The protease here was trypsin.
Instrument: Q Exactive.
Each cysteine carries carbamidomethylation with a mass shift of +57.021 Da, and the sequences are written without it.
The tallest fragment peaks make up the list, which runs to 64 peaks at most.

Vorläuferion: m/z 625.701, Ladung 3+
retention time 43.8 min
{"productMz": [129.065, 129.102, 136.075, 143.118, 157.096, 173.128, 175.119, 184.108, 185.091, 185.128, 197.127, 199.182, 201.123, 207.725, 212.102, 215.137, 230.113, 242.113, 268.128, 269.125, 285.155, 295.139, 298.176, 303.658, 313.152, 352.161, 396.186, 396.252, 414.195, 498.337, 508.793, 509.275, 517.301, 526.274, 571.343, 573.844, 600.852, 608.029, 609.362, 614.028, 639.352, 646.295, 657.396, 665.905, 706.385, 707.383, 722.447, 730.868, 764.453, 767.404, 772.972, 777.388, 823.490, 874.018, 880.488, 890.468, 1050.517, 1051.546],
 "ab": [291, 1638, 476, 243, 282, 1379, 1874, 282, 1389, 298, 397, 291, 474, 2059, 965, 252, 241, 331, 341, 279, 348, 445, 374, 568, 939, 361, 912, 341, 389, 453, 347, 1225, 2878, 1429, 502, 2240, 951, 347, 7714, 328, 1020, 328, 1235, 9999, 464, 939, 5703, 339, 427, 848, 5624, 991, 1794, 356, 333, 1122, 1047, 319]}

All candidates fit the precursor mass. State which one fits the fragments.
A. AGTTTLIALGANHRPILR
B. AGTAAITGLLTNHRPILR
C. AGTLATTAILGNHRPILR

A. Matched ions (b and y): 13 for A, 7 for B and 7 for C.

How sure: confident
Identified fragments: 665.905 = y(12)++, 609.362 = y(11)++, 722.447 = y(13)++, 772.972 = y(14)++, 517.301 = y(9)++, 573.844 = y(10)++, 175.119 = y(1), 823.490 = y(15)++, 657.396 = y(12)-NH3++, 212.102 = b(3)-H2O, 600.852 = y(11)-NH3++, 313.152 = b(4)-H2O, 498.337 = y(4), 764.453 = y(14)-NH3++, 197.127 = int TL-H2O, 414.195 = b(5)-H2O, 874.018 = y(16)++, 508.793 = y(9)-NH3++, 396.252 = y(6)++, 185.128 = int IA, 129.065 = b(2), 215.137 = int TL, 230.113 = b(3)